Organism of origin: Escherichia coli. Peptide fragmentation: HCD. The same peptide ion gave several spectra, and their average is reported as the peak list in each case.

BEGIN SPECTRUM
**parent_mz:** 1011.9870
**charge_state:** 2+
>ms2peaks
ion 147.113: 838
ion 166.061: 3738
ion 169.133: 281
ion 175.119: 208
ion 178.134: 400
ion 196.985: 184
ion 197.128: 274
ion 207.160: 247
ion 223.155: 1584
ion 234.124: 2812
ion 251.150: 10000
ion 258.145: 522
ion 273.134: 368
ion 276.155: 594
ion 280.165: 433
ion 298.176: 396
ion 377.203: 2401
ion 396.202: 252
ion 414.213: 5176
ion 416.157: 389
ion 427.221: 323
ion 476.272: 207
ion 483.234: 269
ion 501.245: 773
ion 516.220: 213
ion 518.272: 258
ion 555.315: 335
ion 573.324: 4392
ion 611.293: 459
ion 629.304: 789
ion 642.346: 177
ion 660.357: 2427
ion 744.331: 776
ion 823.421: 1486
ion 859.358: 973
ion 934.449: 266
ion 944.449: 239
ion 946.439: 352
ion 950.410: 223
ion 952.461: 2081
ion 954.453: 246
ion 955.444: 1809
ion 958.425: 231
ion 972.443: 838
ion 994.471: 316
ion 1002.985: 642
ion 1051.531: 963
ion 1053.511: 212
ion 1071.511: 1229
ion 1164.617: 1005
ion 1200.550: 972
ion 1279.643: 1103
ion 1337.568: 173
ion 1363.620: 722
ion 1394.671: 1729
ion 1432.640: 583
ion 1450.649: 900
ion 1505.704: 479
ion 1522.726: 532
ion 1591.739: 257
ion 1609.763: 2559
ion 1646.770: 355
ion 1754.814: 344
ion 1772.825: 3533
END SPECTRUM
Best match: IHYSQDGTDWKPYREK
Confidence in the match: 45%
Runners-up: IHYSDQGTDWKPYREK - 30%
Matched peaks (best match): y(1) 147.11; a(2) 223.16; b(2) 251.15; y(2)-H2O 258.15; y(2) 276.16; b(3)-H2O 396.20; b(3) 414.21; b(4)-H2O 483.23; b(4) 501.25; HYSQ internal 516.22; b(5)-H2O 611.29; b(5) 629.30; b(6) 744.33; y(15)-H2O^2 946.44; y(15)^2 955.44; precursor-H2O^2 1002.99; y(10) 1279.64; y(11) 1394.67; y(12)-NH3 1505.70; y(12) 1522.73; y(13) 1609.76; y(14)-H2O 1754.81; y(14) 1772.83